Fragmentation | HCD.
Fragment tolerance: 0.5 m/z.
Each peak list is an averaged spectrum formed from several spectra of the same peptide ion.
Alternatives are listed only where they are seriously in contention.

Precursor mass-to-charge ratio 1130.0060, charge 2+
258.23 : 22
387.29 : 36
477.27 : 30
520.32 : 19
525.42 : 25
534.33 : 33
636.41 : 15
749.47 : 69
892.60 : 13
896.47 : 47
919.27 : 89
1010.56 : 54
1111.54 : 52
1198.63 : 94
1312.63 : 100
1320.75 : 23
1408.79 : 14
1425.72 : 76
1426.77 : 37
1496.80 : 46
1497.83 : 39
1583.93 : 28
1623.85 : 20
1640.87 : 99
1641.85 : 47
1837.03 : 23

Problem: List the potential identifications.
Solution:
1) SYGDPVGSALNSTNFNTEEEK (almost certain)

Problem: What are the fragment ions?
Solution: {"y2-H2O": 258.23, "y3-H2O": 387.29, "b5": 520.32, "y4": 534.33, "y6": 749.47, "y7": 896.47, "y17^2": 919.27, "y8": 1010.56, "y9": 1111.54, "y10": 1198.63, "y11": 1312.63, "y12-NH3": 1408.79, "y12": 1425.72, "y12+i": 1426.77, "y13": 1496.80, "y13+i": 1497.83, "y14": 1583.93, "y15-NH3": 1623.85, "y15": 1640.87, "y15+i": 1641.85, "y17": 1837.03}

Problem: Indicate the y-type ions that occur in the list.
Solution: y4, y6, y7, y8, y9, y10, y11, y12, y13, y14, y15 and y17.

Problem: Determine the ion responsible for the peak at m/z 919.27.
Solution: The ion at m/z 919.27 is y17^2, corresponding to the last 17 residues (PVGSALNSTNFNTEEEK), charge 2+.

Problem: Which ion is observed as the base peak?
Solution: Assignment for m/z 1312.63: y11, i.e. the last 11 residues (NSTNFNTEEEK), charge 1+.